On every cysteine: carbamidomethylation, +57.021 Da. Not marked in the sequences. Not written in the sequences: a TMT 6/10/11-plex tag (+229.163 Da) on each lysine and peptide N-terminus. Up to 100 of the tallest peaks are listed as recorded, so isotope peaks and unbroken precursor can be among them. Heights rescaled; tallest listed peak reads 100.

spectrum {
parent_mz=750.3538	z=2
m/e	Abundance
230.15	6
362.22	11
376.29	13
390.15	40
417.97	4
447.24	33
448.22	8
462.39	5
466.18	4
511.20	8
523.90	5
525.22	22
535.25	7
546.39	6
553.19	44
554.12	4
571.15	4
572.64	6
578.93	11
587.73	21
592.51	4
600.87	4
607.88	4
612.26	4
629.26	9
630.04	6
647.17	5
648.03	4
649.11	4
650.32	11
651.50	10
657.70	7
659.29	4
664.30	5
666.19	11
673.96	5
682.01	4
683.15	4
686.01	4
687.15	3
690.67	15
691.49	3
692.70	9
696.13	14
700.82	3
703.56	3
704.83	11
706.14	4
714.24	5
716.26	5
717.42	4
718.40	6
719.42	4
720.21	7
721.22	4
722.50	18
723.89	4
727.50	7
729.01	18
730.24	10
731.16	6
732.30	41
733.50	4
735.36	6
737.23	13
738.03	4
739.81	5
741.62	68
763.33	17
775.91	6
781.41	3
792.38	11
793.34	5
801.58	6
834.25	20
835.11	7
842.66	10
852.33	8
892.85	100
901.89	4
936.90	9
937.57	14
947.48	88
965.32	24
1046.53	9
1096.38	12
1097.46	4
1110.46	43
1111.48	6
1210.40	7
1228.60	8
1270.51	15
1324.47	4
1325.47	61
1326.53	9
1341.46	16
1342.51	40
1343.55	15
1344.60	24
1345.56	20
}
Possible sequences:
#1 CYPIAMMNDR (prob. 0.99)
Calculated mass: 1498.6934 Da; Precursor error: -0.2 ppm; Explained intensity: 41%; Protein match: Ubiquitin fusion degradation protein 1 (UFD1, P53044); Location: 27-36; Measured neutral mass: 1498.693 Da; Order not fixed by the main ion series: none
Marked peaks: 362.22 a1, 390.15 b1, 525.22 a2, 553.19 b2, 554.12 b2 13C, 650.32 b3, 666.19 y5, 720.21 y6-NH3, 735.36 a4, 737.23 y6, 741.62 prec-H2O^2, 763.33 b4, 834.25 b5, 835.11 b5 13C, 947.48 y8, 965.32 b6, 1096.38 b7, 1097.46 b7 13C, 1110.46 y9, 1111.48 y9 13C, 1210.40 b8, 1325.47 b9, 1326.53 b9 13C

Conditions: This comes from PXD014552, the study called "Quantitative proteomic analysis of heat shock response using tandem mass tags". The sample originates from Saccharomyces cerevisiae. Reduction (TCEP), alkylation (iodoacetamide), chloroform-methanol cleanup, trypsin digestion, Sep-Pak desalting, TMT 2-plex labelling, basic-pH C18 fractionation into super-fractions, nano-LC C18 on Orbitrap Fusion/Lumos with CID MS2 ion trap and SPS-HCD MS3 (multinotch). The sample: run type: fraction series; method: TMT 2-plex, multinotch SPS-MS3, Orbitrap Fusion; fraction: fraction 17. Fragment tolerance: 0.5 m/z.